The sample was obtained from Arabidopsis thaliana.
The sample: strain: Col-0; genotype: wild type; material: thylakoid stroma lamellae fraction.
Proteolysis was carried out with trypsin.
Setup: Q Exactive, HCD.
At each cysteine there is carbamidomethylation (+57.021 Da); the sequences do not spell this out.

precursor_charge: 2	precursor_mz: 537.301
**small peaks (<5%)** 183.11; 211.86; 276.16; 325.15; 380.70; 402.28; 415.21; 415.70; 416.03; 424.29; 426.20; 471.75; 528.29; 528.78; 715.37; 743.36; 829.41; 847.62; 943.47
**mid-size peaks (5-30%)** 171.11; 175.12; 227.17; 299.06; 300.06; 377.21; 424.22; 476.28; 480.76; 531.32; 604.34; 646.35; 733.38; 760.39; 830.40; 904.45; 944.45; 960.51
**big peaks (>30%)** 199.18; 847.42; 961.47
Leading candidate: ILSNDEVKR
Probability correct: 99%
Modifications: none | Elemental formula: C45H80N14O16 | Backbone bonds with an ion: 7 of 8 | Neutral mass: 1072.587 Da | Order not fixed by the main ion series: V7-K8
Annotation:
175.12	y1
199.18	a2
227.17	b2
380.70	y6^2
402.28	y3
415.21	y7-18^2
415.70	y7-17^2
424.22	y7^2
471.75	y8-18^2
480.76	y8^2
528.29	prec-18^2
528.78	prec-17^2
531.32	y4
646.35	y5
743.36	y6-17
760.39	y6
829.41	y7-18
830.40	y7-17
847.42	y7
960.51	y8